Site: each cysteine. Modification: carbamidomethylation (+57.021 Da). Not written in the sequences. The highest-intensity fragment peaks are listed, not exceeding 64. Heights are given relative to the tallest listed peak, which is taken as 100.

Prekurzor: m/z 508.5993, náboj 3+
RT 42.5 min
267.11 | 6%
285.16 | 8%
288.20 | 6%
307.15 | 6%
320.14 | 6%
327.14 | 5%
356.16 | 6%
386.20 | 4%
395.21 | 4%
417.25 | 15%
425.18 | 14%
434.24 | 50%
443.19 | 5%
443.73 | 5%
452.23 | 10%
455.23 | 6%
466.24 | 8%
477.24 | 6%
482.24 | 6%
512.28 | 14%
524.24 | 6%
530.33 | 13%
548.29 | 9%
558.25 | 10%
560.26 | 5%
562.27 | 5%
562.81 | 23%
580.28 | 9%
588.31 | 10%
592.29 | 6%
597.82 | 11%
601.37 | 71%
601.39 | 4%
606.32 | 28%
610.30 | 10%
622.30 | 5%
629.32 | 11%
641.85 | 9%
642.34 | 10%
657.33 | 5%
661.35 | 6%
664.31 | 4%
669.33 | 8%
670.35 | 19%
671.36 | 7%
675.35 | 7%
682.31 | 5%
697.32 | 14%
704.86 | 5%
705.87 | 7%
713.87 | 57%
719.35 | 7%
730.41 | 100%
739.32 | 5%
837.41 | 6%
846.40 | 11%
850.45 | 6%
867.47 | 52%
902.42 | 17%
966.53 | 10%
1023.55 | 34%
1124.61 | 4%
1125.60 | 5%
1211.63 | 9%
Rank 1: PSGASTGVHEALELR - 0.99
Elemental formula: C64H106N20O23
Calculated monoisotopic mass: 1522.7740 Da
Mass error: +1.4 ppm
Matched intensity: 69%
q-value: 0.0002
Cleavage: one end was not made by the enzyme
What each peak is:
y2 +LR: 288.20
y3 +E: 417.25
y4 +L: 530.33
y5 +A: 601.37
y6 +E: 730.41
y7 +H: 867.47
y7++: 434.24
y8 +V: 966.53
y9 +G: 1023.55
y9++: 512.28
y10 +T: 1124.61
y10++: 562.81
y11 +S: 1211.63
y11++: 606.32
y12++ +A: 641.85
y13++ +G: 670.35
y14++ +S: 713.87
b7: 558.25
b8 +V: 657.33
b14++: 675.35
y7-NH3: 850.45
y11-NH3++: 597.82
y13-H2O++: 661.35
y14-H2O++: 704.86
a8: 629.32
internal HE: 267.11
internal TGVH: 395.21
y10 M+1: 1125.60

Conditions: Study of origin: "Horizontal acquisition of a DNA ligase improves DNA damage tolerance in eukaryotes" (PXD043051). Organism(s): Adineta vaga. Experimental condition: material: whole animal soluble protein extract. Digestion was done with trypsin. The instrument in this experiment was timsTOF Pro.